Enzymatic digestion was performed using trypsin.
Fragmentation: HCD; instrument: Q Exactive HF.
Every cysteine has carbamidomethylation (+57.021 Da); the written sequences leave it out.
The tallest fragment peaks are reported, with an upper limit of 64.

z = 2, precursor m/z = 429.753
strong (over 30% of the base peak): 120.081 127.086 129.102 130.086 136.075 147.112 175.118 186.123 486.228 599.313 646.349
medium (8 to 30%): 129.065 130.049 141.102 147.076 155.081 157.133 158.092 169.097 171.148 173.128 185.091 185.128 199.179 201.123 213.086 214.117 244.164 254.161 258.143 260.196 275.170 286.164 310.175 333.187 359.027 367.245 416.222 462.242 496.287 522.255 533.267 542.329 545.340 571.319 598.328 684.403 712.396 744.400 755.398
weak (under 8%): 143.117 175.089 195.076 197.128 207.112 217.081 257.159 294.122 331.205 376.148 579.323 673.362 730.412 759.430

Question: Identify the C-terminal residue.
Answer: Lysine, i.e. K.

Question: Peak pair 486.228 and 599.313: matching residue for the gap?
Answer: The step is 113.085; leucine or isoleucine (L/I) has residue mass 113.084 and matches it.

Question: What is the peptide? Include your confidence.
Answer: VDRDILK [0.85]

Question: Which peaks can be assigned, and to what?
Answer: 129.102 (y1-18); 147.112 (y1); 130.086 (y1-17); 486.228 (b4); 599.313 (b5); 684.403 (a6); 712.396 (b6); 260.196 (y2); 571.319 (a5); 759.430 (y6)

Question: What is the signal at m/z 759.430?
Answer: m/z 759.430, ion y6, the last 6 residues (DRDILK), charge 1+.

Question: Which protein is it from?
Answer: Lamina-associated polypeptide 2, isoforms beta/delta/epsilon/gamma (Tmpo, Q61029), residues 339 to 345.

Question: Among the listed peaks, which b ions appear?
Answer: b4, b5 and b6.